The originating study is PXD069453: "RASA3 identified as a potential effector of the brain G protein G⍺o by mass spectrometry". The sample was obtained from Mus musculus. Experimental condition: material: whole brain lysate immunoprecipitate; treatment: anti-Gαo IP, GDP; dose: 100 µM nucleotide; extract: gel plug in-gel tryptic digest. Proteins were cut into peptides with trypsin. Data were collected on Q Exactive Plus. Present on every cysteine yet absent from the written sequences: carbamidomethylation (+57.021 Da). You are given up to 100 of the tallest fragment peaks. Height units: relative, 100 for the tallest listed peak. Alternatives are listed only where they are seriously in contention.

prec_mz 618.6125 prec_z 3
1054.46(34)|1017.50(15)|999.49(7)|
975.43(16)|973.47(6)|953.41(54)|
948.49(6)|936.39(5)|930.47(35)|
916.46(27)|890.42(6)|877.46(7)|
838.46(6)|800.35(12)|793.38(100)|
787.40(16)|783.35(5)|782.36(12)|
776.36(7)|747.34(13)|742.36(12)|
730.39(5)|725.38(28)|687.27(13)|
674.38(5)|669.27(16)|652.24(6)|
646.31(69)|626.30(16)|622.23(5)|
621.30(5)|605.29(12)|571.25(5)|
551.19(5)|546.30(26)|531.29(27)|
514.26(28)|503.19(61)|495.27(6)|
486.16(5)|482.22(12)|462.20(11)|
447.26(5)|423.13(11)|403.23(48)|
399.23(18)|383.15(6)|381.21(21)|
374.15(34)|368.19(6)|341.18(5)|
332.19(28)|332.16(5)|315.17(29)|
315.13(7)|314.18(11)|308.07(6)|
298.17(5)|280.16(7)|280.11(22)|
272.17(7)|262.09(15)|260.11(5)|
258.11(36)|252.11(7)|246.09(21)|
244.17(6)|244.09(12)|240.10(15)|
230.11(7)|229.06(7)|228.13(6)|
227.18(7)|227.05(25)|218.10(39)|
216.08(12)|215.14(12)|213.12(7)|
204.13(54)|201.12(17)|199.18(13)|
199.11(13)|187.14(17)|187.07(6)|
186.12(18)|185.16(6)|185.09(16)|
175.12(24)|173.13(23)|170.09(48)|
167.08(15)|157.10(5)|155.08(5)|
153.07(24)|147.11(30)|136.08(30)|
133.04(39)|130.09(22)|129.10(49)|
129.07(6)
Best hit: NMQEPSLTCFDQAQGK (0.99)
Formula: C76H120N22O28S2; Calculated monoisotopic mass: 1852.8084 Da; Cleavages seen: 13 of 15; Organism: Mus musculus; Observed mass: 1852.816 Da; Order taken from the database: N1-M2, P5-S6
Peak identities:
mz,ion
147.11,y(1)+ +K
204.13,y(2)+ +G
332.19,y(3)+ +Q
403.23,y(4)+ +A
531.29,y(5)+ +Q
646.31,y(6)+ +D
793.38,y(7)+ +F
953.41,y(8)+ +C
1054.46,y(9)+ +T
246.09,b(2)+ +NM
374.15,b(3)+ +Q
503.19,b(4)+ +E
687.27,b(6)+ +PS
800.35,b(7)+ +L
129.10,y(1)-H2O+
130.09,y(1)-NH3+
186.12,y(2)-H2O+
315.17,y(3)-NH3+
514.26,y(5)-NH3+
776.36,y(7)-NH3+
936.39,y(8)-NH3+
229.06,b(2)-NH3+
486.16,b(4)-NH3+
669.27,b(6)-H2O+
218.10,a(2)+
157.10,int. PS-CO
167.08,int. PS-H2O
173.13,int. SL-CO
185.09,int. PS
187.14,int. LT-CO
201.12,int. SL
215.14,int. LT
230.11,int. QE-CO
240.10,int. QE-H2O
244.09,int. DQ
258.11,int. QE
260.11,int. MQ
262.09,int. TC
280.16,int. PSL-H2O
298.17,int. PSL
315.13,int. DQA
423.13,int. CFD
462.20,int. SLTC
551.19,int. CFDQ
133.04,imm(C(cam))